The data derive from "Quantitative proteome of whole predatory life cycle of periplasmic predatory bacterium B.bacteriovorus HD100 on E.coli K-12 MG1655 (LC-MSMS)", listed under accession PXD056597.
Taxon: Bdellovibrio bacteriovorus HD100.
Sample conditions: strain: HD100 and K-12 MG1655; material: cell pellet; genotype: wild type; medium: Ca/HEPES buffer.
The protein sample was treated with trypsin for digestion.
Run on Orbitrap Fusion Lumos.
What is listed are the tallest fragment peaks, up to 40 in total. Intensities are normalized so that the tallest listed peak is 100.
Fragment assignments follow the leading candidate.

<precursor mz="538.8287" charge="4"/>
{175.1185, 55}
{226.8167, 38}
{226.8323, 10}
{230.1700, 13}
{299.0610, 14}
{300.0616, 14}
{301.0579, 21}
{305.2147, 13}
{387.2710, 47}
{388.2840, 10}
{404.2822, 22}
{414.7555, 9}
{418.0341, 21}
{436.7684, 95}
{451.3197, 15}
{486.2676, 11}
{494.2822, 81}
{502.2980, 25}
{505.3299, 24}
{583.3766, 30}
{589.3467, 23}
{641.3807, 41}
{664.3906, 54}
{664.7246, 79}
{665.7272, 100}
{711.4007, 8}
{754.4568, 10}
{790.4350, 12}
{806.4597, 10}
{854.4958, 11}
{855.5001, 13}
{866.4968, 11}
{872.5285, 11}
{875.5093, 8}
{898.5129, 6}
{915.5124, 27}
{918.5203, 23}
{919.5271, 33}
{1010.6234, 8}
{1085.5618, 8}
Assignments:
| m/z | ion |
|---|---|
| 175.1185 | y1 +R |
| 387.2710 | y3 +VI |
| 502.2980 | y4 +D |
| 872.5285 | y7 +TIR |
| 436.7684 | y7++ |
| 494.2822 | y8++ +D |
| 404.2822 | b1 +[TMTpro]-V |
| 505.3299 | b2 +T |
| 583.3766 | b5++ +IK[TMTpro]D |
| 589.3467 | b10+++ |
| 754.4568 | y6-NH3 |
| 855.5001 | y7-NH3 |
| 1085.5618 | y9-NH3 |
| 866.4968 | y12-NH3++ |
| 486.2676 | internal-DTIR |
| 305.2147 | tag ion |
Best candidate: [TMTpro]-VTIK[TMTpro]DDTIRDVIR (confidence 0.99)
PTMs: a TMTpro tag on the N-terminus and a TMTpro tag on K4
Molecular formula: C82[13C]14H168N22[15N]4O28
Theoretical neutral mass: 2151.2872 Da
Precursor mass error: -0.7 ppm
Organism: Bdellovibrio bacteriovorus
Order taken from the database: I3-D5, T7-R9, V11-I12